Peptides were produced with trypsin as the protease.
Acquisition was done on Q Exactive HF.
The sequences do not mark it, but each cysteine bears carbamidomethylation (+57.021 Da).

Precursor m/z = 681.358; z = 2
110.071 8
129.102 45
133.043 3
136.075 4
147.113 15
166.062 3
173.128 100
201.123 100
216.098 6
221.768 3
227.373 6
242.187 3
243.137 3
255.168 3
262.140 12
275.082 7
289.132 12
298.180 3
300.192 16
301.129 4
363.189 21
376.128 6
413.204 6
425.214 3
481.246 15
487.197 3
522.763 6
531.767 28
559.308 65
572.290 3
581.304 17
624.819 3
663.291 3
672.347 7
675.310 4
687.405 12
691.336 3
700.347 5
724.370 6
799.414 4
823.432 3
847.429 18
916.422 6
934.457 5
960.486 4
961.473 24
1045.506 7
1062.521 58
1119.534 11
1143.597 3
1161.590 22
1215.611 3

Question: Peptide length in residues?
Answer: Length: 12 residues.

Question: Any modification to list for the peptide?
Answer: No, none.

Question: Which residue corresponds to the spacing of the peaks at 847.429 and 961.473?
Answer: Observed 114.044, residue mass 114.043, matched to asparagine (N).

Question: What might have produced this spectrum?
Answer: SLVTNCKPVTDK, very high

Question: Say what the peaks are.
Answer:
129.102  y1-H2O
133.043  imm C(cam)
147.113  y1
173.128  a2
201.123  b2
216.098  TN internal
262.140  y2
275.082  NC internal
289.132  CK internal
300.192  b3
363.189  y3
376.128  TNC internal
413.204  PVTD internal
481.246  y8^2+
522.763  y9-H2O^2+
531.767  y9^2+
559.308  y5
572.290  y10-H2O^2+
581.304  y10^2+
672.347  precursor-H2O^2+
675.310  b6
687.405  y6
847.429  y7
961.473  y8
1045.506  y9-NH3
1062.521  y9
1143.597  y10-H2O
1161.590  y10
1215.611  b11

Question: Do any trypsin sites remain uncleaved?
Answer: Missed sites: 0.

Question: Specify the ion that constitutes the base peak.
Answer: The annotation at m/z 201.123 is b2, which stands for the first 2 residues (SL), charge 1+.

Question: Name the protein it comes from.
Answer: N-acetylglucosamine-1-phosphotransferase subunits alpha/beta (GNPTAB, Q3T906), residues 1089 to 1100.

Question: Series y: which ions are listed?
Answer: y1, y2, y3, y5, y6, y7, y8, y9 and y10.